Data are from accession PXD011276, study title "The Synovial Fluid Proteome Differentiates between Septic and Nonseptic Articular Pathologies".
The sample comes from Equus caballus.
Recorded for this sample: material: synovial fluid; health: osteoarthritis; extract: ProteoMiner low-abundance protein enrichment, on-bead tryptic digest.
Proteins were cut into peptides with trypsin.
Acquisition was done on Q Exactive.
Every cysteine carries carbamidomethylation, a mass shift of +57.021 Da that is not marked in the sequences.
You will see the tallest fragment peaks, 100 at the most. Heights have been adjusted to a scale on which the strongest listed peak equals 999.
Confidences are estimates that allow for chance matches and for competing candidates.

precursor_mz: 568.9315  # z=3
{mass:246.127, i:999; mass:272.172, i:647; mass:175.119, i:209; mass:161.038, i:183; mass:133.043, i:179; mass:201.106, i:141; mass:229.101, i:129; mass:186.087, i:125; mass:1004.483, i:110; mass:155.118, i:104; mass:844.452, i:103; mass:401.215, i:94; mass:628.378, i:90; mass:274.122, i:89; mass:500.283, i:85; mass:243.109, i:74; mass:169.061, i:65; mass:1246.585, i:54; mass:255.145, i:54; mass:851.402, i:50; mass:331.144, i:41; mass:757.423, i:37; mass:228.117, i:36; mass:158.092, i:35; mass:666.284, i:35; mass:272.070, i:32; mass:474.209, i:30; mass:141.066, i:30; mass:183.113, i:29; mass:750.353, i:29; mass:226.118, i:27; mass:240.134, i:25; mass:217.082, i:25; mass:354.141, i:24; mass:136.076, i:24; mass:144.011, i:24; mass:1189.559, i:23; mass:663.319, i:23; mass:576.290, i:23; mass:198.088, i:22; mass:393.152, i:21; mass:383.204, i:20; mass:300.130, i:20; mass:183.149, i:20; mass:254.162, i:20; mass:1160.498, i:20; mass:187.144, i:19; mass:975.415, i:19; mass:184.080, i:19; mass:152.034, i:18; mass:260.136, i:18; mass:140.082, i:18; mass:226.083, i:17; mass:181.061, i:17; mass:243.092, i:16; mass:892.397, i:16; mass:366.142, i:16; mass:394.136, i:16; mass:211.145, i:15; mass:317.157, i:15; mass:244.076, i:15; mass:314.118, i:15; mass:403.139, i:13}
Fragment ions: 175.119 y1 +R, 272.172 y2 +P, 401.215 y3 +E, 500.283 y4 +V, 628.378 y5 +K, 757.423 y6 +E, 844.452 y7 +S, 1004.483 y8 +C, 1189.559 y10 +GQ, 1246.585 y11 +G, 274.122 b2 +CI, 331.144 b3 +G, 158.092 y1-NH3, 254.162 y2-H2O, 255.145 y2-NH3, 383.204 y3-H2O, 133.043 a1, 246.127 a2, 186.087 int(GQ), 217.082 int(SE), 243.109 int(GQG), 300.130 int(GQGG), 403.139 int(GGQC)
Plausible peptides:
1. CIGQGGQCSEKVEPR: 99%
Chemical formula: C67H113N23O25S2
Theoretical neutral mass: 1703.7719 Da
Bonds covered: 12 of 14
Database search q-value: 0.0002
Organism: Equus caballus
Measured neutral mass: 1703.773 Da
Stretches of unproven order: C1-I2, G6-Q7